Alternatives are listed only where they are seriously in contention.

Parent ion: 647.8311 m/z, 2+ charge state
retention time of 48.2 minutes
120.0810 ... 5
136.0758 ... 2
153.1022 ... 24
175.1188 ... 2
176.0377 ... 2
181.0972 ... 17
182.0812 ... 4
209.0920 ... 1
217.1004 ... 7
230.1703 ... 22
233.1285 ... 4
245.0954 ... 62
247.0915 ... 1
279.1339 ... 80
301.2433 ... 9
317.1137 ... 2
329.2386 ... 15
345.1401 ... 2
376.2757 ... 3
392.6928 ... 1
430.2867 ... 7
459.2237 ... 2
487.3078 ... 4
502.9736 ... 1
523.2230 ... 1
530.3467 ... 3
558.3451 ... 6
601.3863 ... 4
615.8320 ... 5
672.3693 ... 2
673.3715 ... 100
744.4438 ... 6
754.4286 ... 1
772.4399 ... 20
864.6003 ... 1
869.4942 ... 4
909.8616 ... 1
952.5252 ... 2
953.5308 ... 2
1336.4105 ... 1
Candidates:
* [TMT6plex]-VTGADVPM[Oxidation]PY | 98%
Mass error: -0.1 ppm
Matched intensity: 83%
Species: Mus musculus
Measured neutral mass: 1293.648 Da
Peptide ends: one end was not made by the enzyme
Stretches of unproven order: none
Identified fragments: 673.3715 [b5+], 279.1339 [y2+], 245.0954 [int(PM[Oxidation])], 230.1703 [whole tag], 772.4399 [b6+], 329.2386 [b1+], 301.2433 [a1+], 217.1004 [int(PM[Oxidation]-CO)], 430.2867 [b2+], 744.4438 [a6+], 558.3451 [b4+], 615.8320 [precursor-CH4SO++], 487.3078 [b3+], 182.0812 [y1+], 869.4942 [b7+], 530.3467 [a4+], 136.0758 [imm. Y], 459.2237 [y4-CH4SO+], 345.1401 [int(TGAD)], 953.5308 [b8-CH4SO+ M+1], 952.5252 [b8-CH4SO+], 523.2230 [y4+], 754.4286 [b6-H2O+]

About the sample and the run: This sample is of Mus musculus origin. The sample: strain: C57BL/6 background; material: tibialis anterior muscle; health: mixed: healthy and Duchenne muscular dystrophy models; time: 16 weeks of age; multiplexed genotypes: wild type, mdx, mdx52 (3 mice each); fraction: IEF fraction 01. Protein digestion was performed with trypsin. Fragment spectra were generated by HCD and measured on Q Exactive.